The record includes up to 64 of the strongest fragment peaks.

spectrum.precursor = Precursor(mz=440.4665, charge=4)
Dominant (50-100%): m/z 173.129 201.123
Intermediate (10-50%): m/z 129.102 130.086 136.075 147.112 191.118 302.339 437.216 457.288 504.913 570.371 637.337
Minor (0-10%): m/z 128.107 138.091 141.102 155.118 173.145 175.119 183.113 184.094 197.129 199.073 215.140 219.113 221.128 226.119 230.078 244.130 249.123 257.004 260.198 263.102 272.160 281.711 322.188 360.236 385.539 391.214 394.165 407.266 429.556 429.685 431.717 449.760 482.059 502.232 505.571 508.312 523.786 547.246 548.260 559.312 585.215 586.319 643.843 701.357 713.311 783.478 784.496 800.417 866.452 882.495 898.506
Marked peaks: 147.112 -> y1; 260.198 -> y2; 407.266 -> y3; 508.312 -> y4; 800.417 -> y6; 586.319 -> y9²⁺; 391.214 -> y9³⁺; 643.843 -> y10²⁺; 429.556 -> y10³⁺; 701.357 -> y11²⁺; 129.102 -> y1-H2O; 130.086 -> y1-NH3; 201.123 -> a2; 136.075 -> Imm-Y
Assignment: DLEDDKDKYETFLK 99%
Molecular formula: C78H119N17O29 | Monoisotopic mass: 1757.8360 Da | Mass error: +0.5 ppm | Bonds covered: 8 of 13 | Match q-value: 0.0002 | Precursor neutral mass: 1757.837 Da | Order taken from the database: D1-E3, K6-K8, Y9-E10

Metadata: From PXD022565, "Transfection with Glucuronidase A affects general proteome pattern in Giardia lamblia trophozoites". Sample species: Giardia duodenalis assemblage B. The sample: strain: WBC6; material: trophozoites; genotype: wild type (untransfected); medium: modified TYI-S-33. Digested with trypsin. Fragment spectra were generated by HCD and measured on Q Exactive HF.